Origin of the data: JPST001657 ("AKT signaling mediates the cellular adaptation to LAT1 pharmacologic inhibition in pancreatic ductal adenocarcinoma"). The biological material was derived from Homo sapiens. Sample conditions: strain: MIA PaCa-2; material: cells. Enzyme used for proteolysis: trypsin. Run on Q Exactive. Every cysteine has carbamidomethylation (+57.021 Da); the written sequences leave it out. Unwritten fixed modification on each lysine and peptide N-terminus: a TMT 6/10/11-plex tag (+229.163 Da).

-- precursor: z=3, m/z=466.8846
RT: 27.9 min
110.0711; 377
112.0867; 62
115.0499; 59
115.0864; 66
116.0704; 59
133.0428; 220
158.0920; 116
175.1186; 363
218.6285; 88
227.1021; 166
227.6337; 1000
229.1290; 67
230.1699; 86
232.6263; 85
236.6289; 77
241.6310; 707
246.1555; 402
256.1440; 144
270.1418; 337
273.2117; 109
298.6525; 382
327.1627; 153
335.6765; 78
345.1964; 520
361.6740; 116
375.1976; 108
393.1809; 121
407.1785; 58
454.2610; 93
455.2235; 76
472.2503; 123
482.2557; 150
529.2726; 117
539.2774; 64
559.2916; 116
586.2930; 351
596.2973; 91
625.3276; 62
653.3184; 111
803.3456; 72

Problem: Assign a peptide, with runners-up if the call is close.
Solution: DHGGGCGGPEAR 99%

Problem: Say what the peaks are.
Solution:
mz,ion
110.0711,imm. H
112.0867,imm. R-NH3
115.0499,int GG
133.0428,imm. C(cam)
158.0920,y1-NH3
175.1186,y1
227.1021,int PE
229.1290,y2-NH3
230.1699,cleaved tag
232.6263,b2-H2O++
236.6289,y4++
241.6310,b2++
246.1555,y2
270.1418,b3++
298.6525,b4++
327.1627,b5++
345.1964,b1
375.1976,y3
407.1785,b6++
454.2610,a2
455.2235,y4-NH3
472.2503,y4
482.2557,b2
529.2726,y5
539.2774,b3
586.2930,y6
596.2973,b4
625.3276,a5
653.3184,b5
803.3456,y8

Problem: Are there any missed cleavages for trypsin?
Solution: No missed sites.

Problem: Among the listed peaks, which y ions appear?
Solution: y1, y2, y3, y4, y5, y6 and y8.

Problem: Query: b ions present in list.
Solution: b1, b2, b3, b4, b5 and b6.

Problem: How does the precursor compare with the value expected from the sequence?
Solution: The error is +0.8 ppm relative to the theoretical m/z of 466.8842.